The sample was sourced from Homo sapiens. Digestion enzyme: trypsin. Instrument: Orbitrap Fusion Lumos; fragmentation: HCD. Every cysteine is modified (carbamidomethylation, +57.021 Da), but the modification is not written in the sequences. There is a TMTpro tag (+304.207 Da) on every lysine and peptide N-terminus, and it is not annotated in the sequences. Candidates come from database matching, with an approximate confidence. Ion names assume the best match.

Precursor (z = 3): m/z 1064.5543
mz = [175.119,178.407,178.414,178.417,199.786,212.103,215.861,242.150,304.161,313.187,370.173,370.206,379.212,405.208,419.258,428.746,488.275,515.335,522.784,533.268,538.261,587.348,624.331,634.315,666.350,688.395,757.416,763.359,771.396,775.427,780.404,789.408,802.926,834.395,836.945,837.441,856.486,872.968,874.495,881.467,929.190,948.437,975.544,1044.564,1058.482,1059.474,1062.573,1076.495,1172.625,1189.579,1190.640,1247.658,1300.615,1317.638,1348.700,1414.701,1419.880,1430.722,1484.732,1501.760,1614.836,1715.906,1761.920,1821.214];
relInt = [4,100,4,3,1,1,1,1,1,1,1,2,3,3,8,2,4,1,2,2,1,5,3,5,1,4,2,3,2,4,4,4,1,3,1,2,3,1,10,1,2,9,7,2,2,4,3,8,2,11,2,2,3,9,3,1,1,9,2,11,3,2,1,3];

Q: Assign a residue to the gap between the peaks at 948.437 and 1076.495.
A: A residue mass of 128.059, that of glutamine (Q), matches the observed gap of 128.058.

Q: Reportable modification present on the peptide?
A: None to report.

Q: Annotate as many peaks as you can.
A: 175.119 -> y1, 304.161 -> y2, 405.208 -> y3, 533.268 -> y4, 634.315 -> y5, 763.359 -> y6, 834.395 -> y7, 948.437 -> y8, 1076.495 -> y9, 1189.579 -> y10, 1317.638 -> y11, 1430.722 -> y12, 1501.760 -> y13, 1614.836 -> y14, 1715.906 -> y15, 419.258 -> b1, 587.348 -> b3, 688.395 -> b4, 775.427 -> b5, 874.495 -> b6, 975.544 -> b7, 1062.573 -> b8, 1190.640 -> b9, 1247.658 -> b10, 1348.700 -> b11, 1761.920 -> b15, 1058.482 -> y9-18, 1059.474 -> y9-17, 1300.615 -> y11-17, 1484.732 -> y13-17, 757.416 -> b5-18, 856.486 -> b6-18, 1044.564 -> b8-18, 1172.625 -> b9-18, 242.150 -> int(LQ), 313.187 -> int(ALQ), 370.206 -> int(QLQ)

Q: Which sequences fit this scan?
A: NPATSVTSQGTQTLALQLQNAETQTER (99%)

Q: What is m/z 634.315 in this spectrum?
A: At m/z 634.315: y5, corresponding to the last 5 residues (TQTER), charge 1+.